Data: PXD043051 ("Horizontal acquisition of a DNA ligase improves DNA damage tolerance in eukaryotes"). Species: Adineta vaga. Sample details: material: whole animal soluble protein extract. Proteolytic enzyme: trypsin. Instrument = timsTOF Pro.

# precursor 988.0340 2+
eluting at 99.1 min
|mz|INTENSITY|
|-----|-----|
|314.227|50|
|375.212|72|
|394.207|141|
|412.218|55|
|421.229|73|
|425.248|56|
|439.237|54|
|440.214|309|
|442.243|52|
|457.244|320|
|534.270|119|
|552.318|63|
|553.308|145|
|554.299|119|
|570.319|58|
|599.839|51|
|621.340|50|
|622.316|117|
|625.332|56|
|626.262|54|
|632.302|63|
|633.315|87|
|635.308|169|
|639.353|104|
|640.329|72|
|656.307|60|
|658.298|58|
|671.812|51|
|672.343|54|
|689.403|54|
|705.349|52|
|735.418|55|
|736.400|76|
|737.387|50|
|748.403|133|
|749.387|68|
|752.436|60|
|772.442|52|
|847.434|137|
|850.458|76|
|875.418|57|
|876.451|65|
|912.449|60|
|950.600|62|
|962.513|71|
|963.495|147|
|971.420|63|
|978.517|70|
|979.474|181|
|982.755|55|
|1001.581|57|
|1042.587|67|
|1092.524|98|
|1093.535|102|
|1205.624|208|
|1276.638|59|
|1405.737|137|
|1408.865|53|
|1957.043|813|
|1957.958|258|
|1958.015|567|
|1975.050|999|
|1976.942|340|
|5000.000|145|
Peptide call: QQSILSILENTLTNWSK 0.99
Formula: C87H143N23O29 | Calculated monoisotopic mass: 1974.0422 Da | Cleavages seen: 7 of 16 | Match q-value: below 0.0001 | Precursor neutral mass: 1974.053 Da
Peaks accounted for: b4-H2O 439.24, b4-NH3 440.21, b4 457.24, y4 534.27, b5-H2O 552.32, b5-NH3 553.31, b6-H2O 639.35, b6-NH3 640.33, y6 748.40, b7-H2O 752.44, y8 963.50, y9 1092.52, y9 iso1 1093.54, y10 1205.62, y12 1405.74, p 1975.05